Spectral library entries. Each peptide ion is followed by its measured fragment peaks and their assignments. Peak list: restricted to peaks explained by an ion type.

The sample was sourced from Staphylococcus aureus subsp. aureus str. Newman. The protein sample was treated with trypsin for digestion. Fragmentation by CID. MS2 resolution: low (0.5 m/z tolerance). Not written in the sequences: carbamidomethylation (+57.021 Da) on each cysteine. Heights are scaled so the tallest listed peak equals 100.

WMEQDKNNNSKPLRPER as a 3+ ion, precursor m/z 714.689
290.10:7 <a2>
606.02:9 <y10++>
609.17:36 <y15+++>
652.84:37 <y16+++>
662.72:23 <y11++>
727.09:48 <y12++>
767.41:9 <y6>
784.68:43 <y13++>
848.67:27 <y14++>
895.64:11 <y7>
913.23:100 <y15++>
978.87:27 <y16++>
984.77:42 <b16++>
Reliability: 99%